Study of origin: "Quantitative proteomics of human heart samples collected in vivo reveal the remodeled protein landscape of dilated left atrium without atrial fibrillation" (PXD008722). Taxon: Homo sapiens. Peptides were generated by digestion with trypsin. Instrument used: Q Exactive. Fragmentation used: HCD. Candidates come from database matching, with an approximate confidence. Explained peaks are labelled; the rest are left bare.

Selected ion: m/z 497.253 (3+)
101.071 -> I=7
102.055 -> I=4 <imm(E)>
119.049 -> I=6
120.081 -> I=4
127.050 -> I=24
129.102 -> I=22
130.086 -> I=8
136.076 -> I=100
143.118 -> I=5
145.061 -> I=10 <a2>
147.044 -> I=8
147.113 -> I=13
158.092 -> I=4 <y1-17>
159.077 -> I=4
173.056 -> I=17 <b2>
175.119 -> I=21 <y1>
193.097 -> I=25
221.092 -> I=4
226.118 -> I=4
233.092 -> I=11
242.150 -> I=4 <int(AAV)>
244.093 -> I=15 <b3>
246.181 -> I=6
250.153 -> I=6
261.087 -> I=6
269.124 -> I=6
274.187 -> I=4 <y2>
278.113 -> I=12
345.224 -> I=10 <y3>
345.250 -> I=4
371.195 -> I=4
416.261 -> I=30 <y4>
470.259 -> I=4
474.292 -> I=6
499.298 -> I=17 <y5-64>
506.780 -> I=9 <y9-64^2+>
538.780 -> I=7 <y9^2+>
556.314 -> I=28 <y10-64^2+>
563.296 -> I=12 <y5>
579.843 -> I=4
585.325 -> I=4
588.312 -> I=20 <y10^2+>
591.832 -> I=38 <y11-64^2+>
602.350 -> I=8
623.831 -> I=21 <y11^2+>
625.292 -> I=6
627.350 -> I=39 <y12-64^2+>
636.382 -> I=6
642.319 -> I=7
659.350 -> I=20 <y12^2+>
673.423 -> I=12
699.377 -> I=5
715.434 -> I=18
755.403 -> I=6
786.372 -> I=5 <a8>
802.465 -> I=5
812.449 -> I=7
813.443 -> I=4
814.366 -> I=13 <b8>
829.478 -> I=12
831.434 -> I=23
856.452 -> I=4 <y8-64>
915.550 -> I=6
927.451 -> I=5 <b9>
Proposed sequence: GDAAVRDELM(ox)AAVR
Estimated confidence: 0.99
PTMs: oxidation on M10 | Formula: C60H104N20O22S | Monoisotopic mass: 1488.7355 Da | Matched intensity: 45% | Bond coverage: 10 of 13 | Order not fixed by the main ion series: G1-D2, R6-E8